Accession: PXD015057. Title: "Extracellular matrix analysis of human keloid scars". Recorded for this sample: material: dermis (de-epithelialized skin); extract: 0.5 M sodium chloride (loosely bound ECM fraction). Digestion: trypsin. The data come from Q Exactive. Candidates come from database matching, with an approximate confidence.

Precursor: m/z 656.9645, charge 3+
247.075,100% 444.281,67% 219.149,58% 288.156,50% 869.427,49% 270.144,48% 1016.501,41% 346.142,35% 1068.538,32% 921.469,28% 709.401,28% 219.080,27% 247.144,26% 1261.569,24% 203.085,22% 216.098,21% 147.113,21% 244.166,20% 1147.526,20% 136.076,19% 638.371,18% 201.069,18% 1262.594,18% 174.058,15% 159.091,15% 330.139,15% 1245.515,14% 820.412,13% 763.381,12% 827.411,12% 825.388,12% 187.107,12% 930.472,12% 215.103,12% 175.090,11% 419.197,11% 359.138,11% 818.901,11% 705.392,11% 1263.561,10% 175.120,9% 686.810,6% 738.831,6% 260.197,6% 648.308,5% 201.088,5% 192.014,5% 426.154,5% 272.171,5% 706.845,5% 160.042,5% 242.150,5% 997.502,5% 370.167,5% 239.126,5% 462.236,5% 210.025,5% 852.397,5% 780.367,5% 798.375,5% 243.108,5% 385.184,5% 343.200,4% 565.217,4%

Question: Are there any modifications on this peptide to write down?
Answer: Yes. To report: carbamidomethylation on C10.

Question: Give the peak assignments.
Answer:
ion	m/z
y1 +K	147.113
y2 +L	260.197
y4 +PS	444.281
y6 +GH	638.371
y7 +A	709.401
y8 +C[+57.0215]	869.427
y9 +F	1016.501
y10 +M	1147.526
y11 +N	1261.569
y13++ +SQ	738.831
b2 +MD	247.075
b3 +V	346.142
y8-NH3	852.397
y12-NH3++	686.810
a2	219.080
internal-DV-CO	187.107
internal-DV	215.103
internal-SQ	216.098
internal-VF-CO	219.149
internal-QN	243.108
internal-VF	247.144
internal-SQN	330.139
internal-C[+57.0215]AGH	426.154
internal-VFSQ	462.236

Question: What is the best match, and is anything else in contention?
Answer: MDVFSQNMFC[+57.0215]AGHPSLK, almost certain, 99%

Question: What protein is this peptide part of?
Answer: Complement C1r subcomponent (C1R, P00736), residues 630 to 646.

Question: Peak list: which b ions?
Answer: b2 and b3.